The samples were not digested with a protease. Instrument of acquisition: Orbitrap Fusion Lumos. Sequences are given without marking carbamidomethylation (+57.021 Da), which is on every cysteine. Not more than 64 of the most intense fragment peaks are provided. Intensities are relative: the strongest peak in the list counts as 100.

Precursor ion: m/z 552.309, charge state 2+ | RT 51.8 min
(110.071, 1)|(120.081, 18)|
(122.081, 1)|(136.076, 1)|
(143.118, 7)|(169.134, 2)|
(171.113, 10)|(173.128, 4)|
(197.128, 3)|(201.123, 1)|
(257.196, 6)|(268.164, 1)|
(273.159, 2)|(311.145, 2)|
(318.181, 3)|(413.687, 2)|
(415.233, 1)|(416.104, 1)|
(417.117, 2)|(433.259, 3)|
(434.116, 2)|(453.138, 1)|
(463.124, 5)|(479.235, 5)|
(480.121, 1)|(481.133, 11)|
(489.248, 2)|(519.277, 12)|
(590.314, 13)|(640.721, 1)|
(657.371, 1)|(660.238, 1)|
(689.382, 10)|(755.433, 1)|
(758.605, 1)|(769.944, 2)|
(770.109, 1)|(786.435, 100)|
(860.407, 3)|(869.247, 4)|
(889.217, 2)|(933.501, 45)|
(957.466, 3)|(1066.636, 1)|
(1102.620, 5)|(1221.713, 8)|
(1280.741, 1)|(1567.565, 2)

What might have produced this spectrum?
1. AVFPVAPTSSK, probability 0.99

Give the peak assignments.
519.277 y5 | 590.314 y6 | 689.382 y7 | 786.435 y8 | 933.501 y9 | 171.113 b2 | 318.181 b3 | 415.233 b4 | 143.118 a2 | 169.134 internal PV-CO | 197.128 internal PV | 268.164 internal PVA | 120.081 Imm-F

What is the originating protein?
Ubiquitin-associated protein 2-like (UBAP2L, Q14157), residues 929 to 939.

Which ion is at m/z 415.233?
At m/z 415.233: b4, corresponding to the first 4 residues (AVFP), charge 1+.

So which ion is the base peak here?
m/z 786.435 represents y8, namely the last 8 residues (PVAPTSSK), charge 1+.

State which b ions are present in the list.
b2, b3 and b4.